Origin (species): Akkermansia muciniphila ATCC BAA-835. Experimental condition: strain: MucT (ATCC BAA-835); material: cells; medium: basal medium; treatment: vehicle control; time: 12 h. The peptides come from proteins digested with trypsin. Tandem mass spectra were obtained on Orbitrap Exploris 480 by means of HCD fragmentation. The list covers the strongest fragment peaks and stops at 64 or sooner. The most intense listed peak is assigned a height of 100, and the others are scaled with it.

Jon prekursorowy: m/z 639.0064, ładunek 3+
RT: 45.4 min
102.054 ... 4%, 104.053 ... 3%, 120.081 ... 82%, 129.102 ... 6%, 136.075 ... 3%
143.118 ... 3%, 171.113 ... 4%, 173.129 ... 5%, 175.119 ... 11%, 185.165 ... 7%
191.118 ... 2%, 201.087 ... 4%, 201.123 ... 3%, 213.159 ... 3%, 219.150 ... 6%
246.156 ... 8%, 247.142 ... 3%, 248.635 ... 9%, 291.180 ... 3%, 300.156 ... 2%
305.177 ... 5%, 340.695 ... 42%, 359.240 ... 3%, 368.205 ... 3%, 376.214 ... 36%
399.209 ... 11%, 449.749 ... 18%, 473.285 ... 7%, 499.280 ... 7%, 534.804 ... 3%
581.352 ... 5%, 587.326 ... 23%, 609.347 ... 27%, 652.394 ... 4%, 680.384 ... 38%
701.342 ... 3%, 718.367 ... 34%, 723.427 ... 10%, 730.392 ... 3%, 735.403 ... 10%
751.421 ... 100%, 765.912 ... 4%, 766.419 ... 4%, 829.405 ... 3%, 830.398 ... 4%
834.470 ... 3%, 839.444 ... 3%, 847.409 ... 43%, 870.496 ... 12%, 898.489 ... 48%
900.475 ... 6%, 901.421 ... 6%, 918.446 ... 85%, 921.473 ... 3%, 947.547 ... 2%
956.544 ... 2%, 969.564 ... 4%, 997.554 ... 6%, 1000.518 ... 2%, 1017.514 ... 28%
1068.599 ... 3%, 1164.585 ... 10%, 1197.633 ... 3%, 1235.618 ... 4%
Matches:
#1 RGGGAPIAAFVAEMNNLAR | 99%
Elemental formula: C82H135N27O24S | Theoretical neutral mass: 1913.9894 Da | Error: +4.2 ppm | Explained intensity: 90% | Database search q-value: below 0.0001 | Source protein: Peptidase S11 D-alanyl-D-alanine carboxypeptidase 1 (Amuc_1480, B2UL29) | Measured neutral mass: 1913.997 Da
Peak labels:
175.12	y1
246.16	y2
359.24	y3
473.29	y4
587.33	y5
718.37	y6
847.41	y7
918.45	y8
1017.51	y9
1164.59	y10
1235.62	y11
399.21	b5
248.64	b6++
609.35	b7
305.18	b7++
680.38	b8
340.70	b8++
751.42	b9
376.21	b9++
898.49	b10
449.75	b10++
997.55	b11
499.28	b11++
1068.60	b12
534.80	b12++
1197.63	b13
701.34	y6-NH3
829.41	y7-H2O
901.42	y8-NH3
581.35	a7
652.39	a8
723.43	a9
870.50	a10
969.56	a11
143.12	VA-CO internal
171.11	VA internal
201.09	AE internal
219.15	FV-CO internal
247.14	FV internal
300.16	VAE internal
102.05	immonium E
104.05	immonium M
120.08	immonium F